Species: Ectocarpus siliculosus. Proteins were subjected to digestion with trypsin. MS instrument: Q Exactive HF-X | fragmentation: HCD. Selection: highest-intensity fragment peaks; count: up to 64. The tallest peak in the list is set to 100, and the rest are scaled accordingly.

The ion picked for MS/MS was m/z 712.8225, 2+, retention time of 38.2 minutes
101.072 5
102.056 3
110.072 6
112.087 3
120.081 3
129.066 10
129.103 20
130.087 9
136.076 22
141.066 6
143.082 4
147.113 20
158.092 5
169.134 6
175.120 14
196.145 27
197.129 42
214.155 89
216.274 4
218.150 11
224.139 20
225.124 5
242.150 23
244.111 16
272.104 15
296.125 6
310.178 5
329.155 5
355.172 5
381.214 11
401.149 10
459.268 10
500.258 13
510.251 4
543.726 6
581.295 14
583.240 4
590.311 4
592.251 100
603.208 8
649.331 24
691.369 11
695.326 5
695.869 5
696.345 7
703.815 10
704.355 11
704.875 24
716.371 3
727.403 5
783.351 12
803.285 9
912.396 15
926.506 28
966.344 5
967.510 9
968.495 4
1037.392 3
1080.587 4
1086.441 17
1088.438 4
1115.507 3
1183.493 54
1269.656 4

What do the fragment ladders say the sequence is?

The 2+ precursor at m/z 712.8225 corresponds to a neutral mass of 1423.630 Da.

y series, reading in from the C-terminus, initial value water plus a proton (19.018):
y1 147.113: +128.095 = K
y2 218.150: +71.037 = A
y3 381.214: +163.064 = Y
y4 510.251: +129.037 = E
y5 581.295: +71.044 = A
y7 783.351: +202.056 = perhaps D + S (order unknown)
y8 912.396: +129.045 = E
y ion 1086.441: +174.045 = tentatively S + S
y ion 1183.493: +97.052 = P
The last y ion falls 241.14 short of MH+, which corresponds to perhaps L/I + Q (order unknown)

What the steps support is <241.14>P<174.045>E<202.056>AEYAK; they leave the rest open.

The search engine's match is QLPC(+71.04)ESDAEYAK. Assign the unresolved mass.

Gap 241.14 -> QL (241.143)
Gap 174.045 -> C(+71.04) (174.046)
Gap 202.056 -> SD (202.059)
Total: 1423.629 Da calculated, 1423.630 Da from the precursor.

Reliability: 90%
Peak assignments:
a_1	101.072
E immonium	102.056
y_1-H2O	129.103
y_1-NH3	130.087
Y immonium	136.076
y_1	147.113
a_2	214.155
y_2	218.150
b_2-H2O	224.139
b_2-NH3	225.124
b_2	242.150
int(PC(+71.04)-CO)	244.111
int(PC(+71.04))	272.104
y_3	381.214
int(PC(+71.04)E)	401.149
y_4	510.251
y_9++	543.726
y_5	581.295
y_10-H2O++	583.240
y_10++	592.251
int(PC(+71.04)ESD)	603.208
prec-H2O++	703.815
y_7	783.351
y_8	912.396
y_9	1086.441
y_10	1183.493